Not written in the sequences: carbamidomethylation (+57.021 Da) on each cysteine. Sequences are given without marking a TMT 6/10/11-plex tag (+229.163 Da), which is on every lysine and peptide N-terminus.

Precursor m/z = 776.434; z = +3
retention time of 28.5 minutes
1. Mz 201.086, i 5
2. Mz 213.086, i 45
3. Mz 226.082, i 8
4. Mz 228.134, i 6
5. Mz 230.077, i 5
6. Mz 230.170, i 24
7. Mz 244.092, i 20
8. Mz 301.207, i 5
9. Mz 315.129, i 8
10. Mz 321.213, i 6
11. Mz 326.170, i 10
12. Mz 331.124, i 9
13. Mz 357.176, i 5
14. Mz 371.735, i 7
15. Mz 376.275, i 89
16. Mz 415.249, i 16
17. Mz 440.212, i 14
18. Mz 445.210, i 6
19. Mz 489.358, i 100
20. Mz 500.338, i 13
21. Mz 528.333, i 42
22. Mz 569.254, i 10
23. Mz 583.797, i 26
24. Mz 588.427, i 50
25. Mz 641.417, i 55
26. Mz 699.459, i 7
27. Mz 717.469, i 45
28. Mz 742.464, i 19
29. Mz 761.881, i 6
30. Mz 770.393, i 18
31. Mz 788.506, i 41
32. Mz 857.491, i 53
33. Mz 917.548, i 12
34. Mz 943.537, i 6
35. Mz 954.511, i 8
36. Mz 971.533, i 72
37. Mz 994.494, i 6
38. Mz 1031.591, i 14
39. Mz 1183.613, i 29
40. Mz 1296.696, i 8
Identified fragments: 376.275 is y1 +K, 489.358 is y2 +I, 588.427 is y3 +V, 717.469 is y4 +E, 788.506 is y5 +A, 917.548 is y6 +E, 1031.591 is y7 +N, 301.207 is b1 +A, 415.249 is b2 +N, 528.333 is b3 +I, 641.417 is b4 +L, 742.464 is b5 +T, 857.491 is b6 +D, 971.533 is b7 +N, 1183.613 is b9 +PD, 1296.696 is b10 +L, 699.459 is y4-H2O, 954.511 is b7-NH3, 500.338 is a3, 943.537 is a7, 201.086 is internal EA, 213.086 is internal PD, 226.082 is internal NE-H2O, 228.134 is internal NI, 230.077 is internal DN, 244.092 is internal NE, 315.129 is internal NEA, 326.170 is internal PDL, 331.124 is internal TDN, 357.176 is internal LNE, 440.212 is internal NPDL, 569.254 is internal PDLNE, 230.170 is cleaved tag
Sequence: ANILTDNPDLNEAEVIK (confidence 99%)
PTMs: only the fixed ones
Molecular formula: C96[13C]8H173N23[15N]2O34
Matched intensity: 92%
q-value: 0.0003
From protein: WD repeat and HMG-box DNA-binding protein 1 (WDHD1, A0A1D5PDL4)
Residues: 1026-1042
Organism: Gallus gallus
Residues whose order the peaks leave open: P8-D9

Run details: Sample: Gallus gallus. Bursa ground in liquid nitrogen, TCA/acetone precipitation, SDS lysis, trypsin digestion, TMT labelling and pooling, high-pH reversed-phase fractionation into 6 fractions; nanoLC (EASY-nLC 1000) Q Exactive Plus DDA. Sample conditions: strain: specific-pathogen-free chicken; material: bursa of Fabricius; fraction: 5. Enzyme: trypsin. Peptides were fragmented with HCD and the spectra were recorded on Q Exactive Plus.